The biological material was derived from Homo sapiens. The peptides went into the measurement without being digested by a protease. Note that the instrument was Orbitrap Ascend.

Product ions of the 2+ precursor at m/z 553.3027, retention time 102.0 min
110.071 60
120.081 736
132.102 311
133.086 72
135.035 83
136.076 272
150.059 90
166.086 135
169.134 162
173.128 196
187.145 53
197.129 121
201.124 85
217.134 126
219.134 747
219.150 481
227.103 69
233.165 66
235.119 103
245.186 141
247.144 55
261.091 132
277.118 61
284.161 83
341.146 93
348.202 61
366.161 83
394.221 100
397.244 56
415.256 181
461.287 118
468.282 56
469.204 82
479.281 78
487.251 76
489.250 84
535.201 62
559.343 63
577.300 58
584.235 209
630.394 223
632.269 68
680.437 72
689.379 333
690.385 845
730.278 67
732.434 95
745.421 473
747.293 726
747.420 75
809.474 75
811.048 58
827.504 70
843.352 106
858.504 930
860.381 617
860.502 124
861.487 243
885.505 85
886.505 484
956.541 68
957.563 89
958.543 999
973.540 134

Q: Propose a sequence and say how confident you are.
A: FPELKVIEM, probability 99%

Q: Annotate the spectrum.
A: {"Imm-F": 120.081, "y1": 150.059, "a2": 217.134, "y2-H2O": 261.091, "int PELK": 468.282, "b4": 487.251, "int PELKVI": 680.437, "y6": 732.434, "b7": 827.504, "y7": 861.487, "b8": 956.541, "y8": 958.543}

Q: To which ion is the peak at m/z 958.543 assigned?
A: The peak at m/z 958.543 is y8: the last 8 residues (PELKVIEM), charge 1+.

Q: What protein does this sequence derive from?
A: Leucine-rich repeat-containing G-protein coupled receptor 5 (LGR5, O75473), residues 465 to 473.

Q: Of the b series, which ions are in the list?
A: b4, b7 and b8.